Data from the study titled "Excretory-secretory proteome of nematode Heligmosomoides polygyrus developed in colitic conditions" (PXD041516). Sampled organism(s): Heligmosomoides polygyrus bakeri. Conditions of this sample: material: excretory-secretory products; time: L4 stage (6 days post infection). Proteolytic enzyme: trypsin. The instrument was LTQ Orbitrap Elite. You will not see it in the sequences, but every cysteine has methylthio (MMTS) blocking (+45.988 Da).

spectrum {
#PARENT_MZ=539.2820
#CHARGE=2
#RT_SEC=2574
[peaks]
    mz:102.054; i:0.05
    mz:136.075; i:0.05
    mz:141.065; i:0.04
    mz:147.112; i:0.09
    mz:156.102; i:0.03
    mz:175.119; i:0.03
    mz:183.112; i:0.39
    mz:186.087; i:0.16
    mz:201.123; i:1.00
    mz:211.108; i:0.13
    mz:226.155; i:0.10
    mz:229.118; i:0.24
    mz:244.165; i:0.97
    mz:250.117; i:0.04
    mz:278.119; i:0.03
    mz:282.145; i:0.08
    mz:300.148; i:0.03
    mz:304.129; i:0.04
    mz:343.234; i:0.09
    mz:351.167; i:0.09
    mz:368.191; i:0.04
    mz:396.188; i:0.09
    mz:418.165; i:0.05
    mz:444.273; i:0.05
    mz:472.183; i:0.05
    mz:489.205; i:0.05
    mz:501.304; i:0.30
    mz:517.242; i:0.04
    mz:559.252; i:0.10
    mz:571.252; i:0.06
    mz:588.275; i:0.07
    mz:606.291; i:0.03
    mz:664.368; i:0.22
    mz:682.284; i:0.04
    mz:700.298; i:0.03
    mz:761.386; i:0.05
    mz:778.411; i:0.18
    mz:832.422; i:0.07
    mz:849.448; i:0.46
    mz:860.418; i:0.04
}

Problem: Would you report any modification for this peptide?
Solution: The answer is no.

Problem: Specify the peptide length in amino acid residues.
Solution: Number of residues: 10.

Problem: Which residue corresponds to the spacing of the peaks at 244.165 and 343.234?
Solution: The residue mass of valine (V) is 99.068, which matches the gap of 99.069.

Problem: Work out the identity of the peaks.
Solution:
m/z 147.112: y1 +K
m/z 244.165: y2 +P
m/z 343.234: y3 +V
m/z 501.304: y5 +GT
m/z 664.368: y6 +Y
m/z 778.411: y7 +N
m/z 849.448: y8 +A
m/z 229.118: b2 +EV
m/z 226.155: y2-H2O
m/z 761.386: y7-NH3
m/z 832.422: y8-NH3
m/z 211.108: b2-H2O
m/z 282.145: b3-H2O
m/z 396.188: b4-H2O
m/z 559.252: b5-H2O
m/z 102.054: a1
m/z 201.123: a2
m/z 186.087: internal AN
m/z 136.075: immonium Y

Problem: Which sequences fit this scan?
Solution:
  EVANYGTVPK (firm)

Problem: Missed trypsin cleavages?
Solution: Missed sites: 0.